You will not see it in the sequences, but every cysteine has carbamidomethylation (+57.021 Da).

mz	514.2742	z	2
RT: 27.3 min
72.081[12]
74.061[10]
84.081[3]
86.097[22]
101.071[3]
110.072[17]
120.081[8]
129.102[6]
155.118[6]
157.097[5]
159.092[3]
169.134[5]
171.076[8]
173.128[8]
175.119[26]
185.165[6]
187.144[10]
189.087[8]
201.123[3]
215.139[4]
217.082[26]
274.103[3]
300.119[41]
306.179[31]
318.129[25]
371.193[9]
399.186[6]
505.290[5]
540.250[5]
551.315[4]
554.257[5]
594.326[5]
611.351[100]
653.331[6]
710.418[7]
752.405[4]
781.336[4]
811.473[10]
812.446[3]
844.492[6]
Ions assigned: y1 175.12 | y5 611.35 | y5^2 306.18 | y6 710.42 | y7 811.47 | b2 217.08 | b3 318.13 | y5-17 594.33 | b3-18 300.12 | b4-18 399.19 | a1 74.06 | a2 189.09 | internal-TV-28 173.13 | internal-TV 201.12 | imm. V 72.08 | imm. L/I 86.10
Possible identities:
1) TDTVPPIER, 0.99
Chemical formula: C44H74N12O16; Measured neutral mass: 1026.534 Da; Order not fixed by the main ion series: T1-D2, P5-E8

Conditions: In terms of species, the sample is from Frankia alni ACN14a. The sample: strain: ACN14a. The protease here was trypsin. Measurements were performed with Q Exactive as the instrument.